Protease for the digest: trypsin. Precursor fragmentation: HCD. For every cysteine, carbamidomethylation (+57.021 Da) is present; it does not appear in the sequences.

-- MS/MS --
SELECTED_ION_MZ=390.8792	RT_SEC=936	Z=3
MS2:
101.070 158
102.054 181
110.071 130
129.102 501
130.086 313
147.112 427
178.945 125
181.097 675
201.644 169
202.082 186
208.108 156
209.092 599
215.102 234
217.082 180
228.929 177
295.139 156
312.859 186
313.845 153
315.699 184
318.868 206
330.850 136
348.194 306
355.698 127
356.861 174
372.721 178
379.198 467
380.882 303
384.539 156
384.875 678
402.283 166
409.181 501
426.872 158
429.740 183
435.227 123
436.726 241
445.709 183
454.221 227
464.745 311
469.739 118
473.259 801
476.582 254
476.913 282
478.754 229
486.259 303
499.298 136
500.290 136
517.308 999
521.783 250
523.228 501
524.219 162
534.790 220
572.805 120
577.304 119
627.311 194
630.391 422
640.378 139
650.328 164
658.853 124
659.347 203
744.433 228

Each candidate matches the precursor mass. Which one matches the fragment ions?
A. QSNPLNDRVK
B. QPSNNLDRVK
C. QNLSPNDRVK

Answer: B, QPSNNLDRVK. A count of matched b and y ions gives 7 for A, 11 for B and 5 for C.

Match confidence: 0.99
Peaks accounted for: a(1) 101.070; y(1)-H2O 129.102; y(1)-NH3 130.086; y(1) 147.112; y(3)++ 201.644; int. SN 202.082; b(2)-H2O 208.108; b(2)-NH3 209.092; b(3)-H2O 295.139; y(5)++ 315.699; y(9)+++ 348.194; y(6)++ 372.721; prec-H2O+++ 384.875; y(3) 402.283; b(4)-H2O 409.181; y(7)++ 429.740; b(8)-H2O++ 454.221; y(8)-NH3++ 464.745; y(8)++ 473.259; y(4)-H2O 499.298; y(4) 517.308; y(9)++ 521.783; b(5)-H2O 523.228; y(5) 630.391; y(6) 744.433